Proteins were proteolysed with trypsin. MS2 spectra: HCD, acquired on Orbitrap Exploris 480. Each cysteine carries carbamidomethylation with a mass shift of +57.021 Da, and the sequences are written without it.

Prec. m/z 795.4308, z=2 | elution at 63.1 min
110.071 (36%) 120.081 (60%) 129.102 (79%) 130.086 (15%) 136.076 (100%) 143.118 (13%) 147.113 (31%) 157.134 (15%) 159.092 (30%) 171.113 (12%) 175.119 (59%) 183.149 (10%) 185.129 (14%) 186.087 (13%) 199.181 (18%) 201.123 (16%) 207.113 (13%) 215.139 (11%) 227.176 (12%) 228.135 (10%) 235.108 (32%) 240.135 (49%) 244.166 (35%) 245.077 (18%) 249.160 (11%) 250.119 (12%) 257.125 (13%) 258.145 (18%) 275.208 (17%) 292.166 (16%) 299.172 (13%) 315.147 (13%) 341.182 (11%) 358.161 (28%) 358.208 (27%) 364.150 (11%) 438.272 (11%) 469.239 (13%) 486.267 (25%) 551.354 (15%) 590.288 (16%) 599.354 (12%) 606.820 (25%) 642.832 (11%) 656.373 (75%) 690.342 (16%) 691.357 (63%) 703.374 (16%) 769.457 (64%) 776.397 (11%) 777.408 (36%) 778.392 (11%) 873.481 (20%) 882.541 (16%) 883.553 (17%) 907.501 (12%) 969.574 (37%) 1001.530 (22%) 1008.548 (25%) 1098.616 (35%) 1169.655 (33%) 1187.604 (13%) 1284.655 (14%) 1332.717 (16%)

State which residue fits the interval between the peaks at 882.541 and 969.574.
Difference 87.033, in line with serine (S) (residue mass 87.032).

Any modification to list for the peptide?
No, nothing to report.

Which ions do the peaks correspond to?
y1-H2O	129.102
y1-NH3	130.086
imm. Y	136.076
y1	147.113
b3-H2O	240.135
y2	244.166
b3	258.145
internal GIQ	299.172
y3-NH3	341.182
y3	358.208
internal YAE	364.150
y4-NH3	469.239
y4	486.267
y5	599.354
y6	656.373
y7	769.457
y8	882.541
y9	969.574
y10	1098.616
y11	1169.655
y12	1332.717

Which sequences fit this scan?
* GSIYAESILGIQNPK - 0.99